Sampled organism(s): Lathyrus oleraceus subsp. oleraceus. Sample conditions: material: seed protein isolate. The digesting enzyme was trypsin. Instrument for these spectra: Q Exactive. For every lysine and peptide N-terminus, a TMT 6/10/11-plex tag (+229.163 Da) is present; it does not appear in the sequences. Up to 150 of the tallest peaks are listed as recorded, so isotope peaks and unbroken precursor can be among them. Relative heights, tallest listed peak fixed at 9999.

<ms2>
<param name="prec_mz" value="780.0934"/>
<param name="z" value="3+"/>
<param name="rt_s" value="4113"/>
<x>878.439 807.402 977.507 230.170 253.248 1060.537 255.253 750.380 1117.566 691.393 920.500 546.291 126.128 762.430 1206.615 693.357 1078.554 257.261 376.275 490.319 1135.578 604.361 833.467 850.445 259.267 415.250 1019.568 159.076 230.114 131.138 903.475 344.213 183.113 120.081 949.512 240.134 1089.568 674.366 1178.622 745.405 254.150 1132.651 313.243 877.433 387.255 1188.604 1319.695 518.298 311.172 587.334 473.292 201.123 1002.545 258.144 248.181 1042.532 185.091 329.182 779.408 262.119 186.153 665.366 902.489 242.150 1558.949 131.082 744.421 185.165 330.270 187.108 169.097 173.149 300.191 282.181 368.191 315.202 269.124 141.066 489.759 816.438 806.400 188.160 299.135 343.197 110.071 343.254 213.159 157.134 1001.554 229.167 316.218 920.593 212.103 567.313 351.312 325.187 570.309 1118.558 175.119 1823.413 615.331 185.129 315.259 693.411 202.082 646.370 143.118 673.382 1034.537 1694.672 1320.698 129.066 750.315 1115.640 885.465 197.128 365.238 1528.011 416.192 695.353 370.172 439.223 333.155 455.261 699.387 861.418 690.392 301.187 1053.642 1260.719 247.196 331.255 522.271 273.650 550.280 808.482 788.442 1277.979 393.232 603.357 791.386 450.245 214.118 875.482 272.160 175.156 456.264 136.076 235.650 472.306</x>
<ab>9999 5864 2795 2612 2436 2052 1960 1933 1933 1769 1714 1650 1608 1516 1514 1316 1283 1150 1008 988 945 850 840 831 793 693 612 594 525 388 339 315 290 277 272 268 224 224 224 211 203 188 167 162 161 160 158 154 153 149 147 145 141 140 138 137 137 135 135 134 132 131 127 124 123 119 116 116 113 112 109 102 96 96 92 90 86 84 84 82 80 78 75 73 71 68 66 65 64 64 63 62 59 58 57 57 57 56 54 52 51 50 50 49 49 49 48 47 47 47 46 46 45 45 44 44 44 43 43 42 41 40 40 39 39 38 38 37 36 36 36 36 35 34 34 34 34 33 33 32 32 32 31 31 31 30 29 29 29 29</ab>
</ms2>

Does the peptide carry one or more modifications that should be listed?
No reportable modification.

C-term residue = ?
Lysine, written K.

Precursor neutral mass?
The neutral mass is 2337.258 Da, from (m/z − 1.00728) × 3.

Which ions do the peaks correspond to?
m/z 376.275: y1 +K
m/z 490.319: y2 +N
m/z 604.361: y3 +N
m/z 691.393: y4 +S
m/z 762.430: y5 +A
m/z 833.467: y6 +A
m/z 920.500: y7 +S
m/z 1019.568: y8 +V
m/z 1132.651: y9 +L
m/z 1260.719: y11 +GA
m/z 344.213: b1 +N
m/z 415.250: b2 +A
m/z 546.291: b3 +M
m/z 693.357: b4 +F
m/z 750.380: b5 +G
m/z 807.402: b6 +G
m/z 878.439: b7 +A
m/z 977.507: b8 +V
m/z 1078.554: b9 +T
m/z 1135.578: b10 +G
m/z 1206.615: b11 +A
m/z 1319.695: b12 +L
m/z 472.306: y2-H2O
m/z 473.292: y2-NH3
m/z 587.334: y3-NH3
m/z 673.382: y4-H2O
m/z 674.366: y4-NH3
m/z 744.421: y5-H2O
m/z 745.405: y5-NH3
m/z 816.438: y6-NH3
m/z 902.489: y7-H2O
m/z 903.475: y7-NH3
m/z 1001.554: y8-H2O
m/z 1002.545: y8-NH3
m/z 861.418: b7-NH3
m/z 1060.537: b9-H2O
m/z 1117.566: b10-H2O
m/z 1188.604: b11-H2O
m/z 316.218: a1
m/z 387.255: a2
m/z 518.298: a3
m/z 665.366: a4
m/z 779.408: a6
m/z 850.445: a7
m/z 949.512: a8
m/z 1178.622: a11
m/z 129.066: internal GA
m/z 131.082: internal TG-CO
m/z 141.066: internal TG-H2O
m/z 157.134: internal AL-CO
m/z 159.076: internal TG
m/z 169.097: internal VS-H2O
m/z 183.113: internal VT-H2O
m/z 185.129: internal AL
m/z 185.165: internal LV-CO
m/z 187.108: internal VS
m/z 201.123: internal VT
m/z 202.082: internal SN
m/z 212.103: internal TGA-H2O
m/z 213.159: internal LV
m/z 230.114: internal TGA
m/z 240.134: internal VTG-H2O
m/z 242.150: internal GAL
m/z 254.150: internal AVT-H2O
m/z 258.144: internal VTG
m/z 262.119: internal FGG
m/z 272.160: internal AVT
m/z 282.181: internal LVS-H2O
m/z 300.191: internal LVS
m/z 329.182: internal GAVT
m/z 333.155: internal FGGA
m/z 343.197: internal TGAL
m/z 120.081: immonium F
m/z 230.170: intact tag
m/z 126.128: reporter
m/z 131.138: reporter
m/z 1320.698: b12 isotope

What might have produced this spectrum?
#1 NAMFGGAVTGALVSAASNNK | 0.99

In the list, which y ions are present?
y1, y2, y3, y4, y5, y6, y7, y8, y9 and y11.

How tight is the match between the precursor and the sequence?
m/z (calc) = 780.0912; error = +2.9 ppm.

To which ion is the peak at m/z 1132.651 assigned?
m/z: 1132.651 | Ion: y9 | Description: the last 9 residues (LVSAASNNK), charge 1+

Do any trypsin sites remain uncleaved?
None present.